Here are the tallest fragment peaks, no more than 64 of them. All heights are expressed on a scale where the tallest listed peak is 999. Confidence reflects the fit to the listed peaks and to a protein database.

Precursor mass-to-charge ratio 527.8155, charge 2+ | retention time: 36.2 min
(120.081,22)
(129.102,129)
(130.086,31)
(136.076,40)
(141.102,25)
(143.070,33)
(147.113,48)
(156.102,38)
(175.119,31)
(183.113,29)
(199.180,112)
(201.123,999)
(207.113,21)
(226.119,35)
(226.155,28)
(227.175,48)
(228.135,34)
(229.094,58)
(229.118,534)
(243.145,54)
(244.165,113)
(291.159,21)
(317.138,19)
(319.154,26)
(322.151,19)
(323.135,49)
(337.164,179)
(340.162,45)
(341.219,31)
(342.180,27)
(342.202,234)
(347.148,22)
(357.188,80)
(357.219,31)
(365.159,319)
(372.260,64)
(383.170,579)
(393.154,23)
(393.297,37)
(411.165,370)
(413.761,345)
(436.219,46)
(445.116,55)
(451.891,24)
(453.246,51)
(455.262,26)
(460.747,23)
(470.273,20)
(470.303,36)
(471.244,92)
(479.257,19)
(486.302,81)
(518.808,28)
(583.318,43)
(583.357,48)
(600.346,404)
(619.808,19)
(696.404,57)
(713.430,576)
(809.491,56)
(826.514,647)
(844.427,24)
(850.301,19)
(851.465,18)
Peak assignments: y1 147.113, y2 244.165, y3 372.260, y4 486.302, y5 600.346, y6 713.430, y6++ 357.219, y7 826.514, y7++ 413.761, y8++ 470.303, b2 229.118, b3 342.202, y1-H2O 129.102, y1-NH3 130.086, y2-H2O 226.155, y5-NH3 583.318, y6-NH3 696.404, y7-NH3 809.491, a2 201.123, parent-H2O++ 518.808, int(IL-CO) 199.180, int(IL) 227.175, int(LN) 228.135, int(NN) 229.094, int(NK) 243.145, int(LLN) 341.219, int(LNN) 342.180, int(NNK) 357.188, int(LLNN) 455.262, int(LNNK) 470.273
Peptide candidates:
#1 DILLNNKPK (confidence 99%)
Modifications: none
Elemental formula: C47H83N13O14
Backbone bonds with an ion: 8 of 8
Protein match: Alpha-1,2-mannosyltransferase MNN26 (MNN26, Q59R28)
Protein positions: 199-207
Species: Candida albicans
Precursor neutral mass: 1053.616 Da
Order not shown by the fragments: none

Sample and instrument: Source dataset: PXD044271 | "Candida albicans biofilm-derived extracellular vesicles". The sample originates from Candida albicans. Biofilm EVs (20 µg protein) lysed in SDS with sonication, TCA precipitated, SP3 bead cleanup, DTT/IAA, Trypsin/Lys-C digestion; nanoLC (PepMap C18) coupled to Q Exactive, data-dependent MS/MS, Mascot search against Swiss-Prot Fungi. Sample conditions: strain: SC5314; material: biofilm-derived extracellular vesicles; medium: RPMI 1640 with HEPES; time: 48 h biofilm growth. Protease used: trypsin. The instrument used was Q Exactive HF.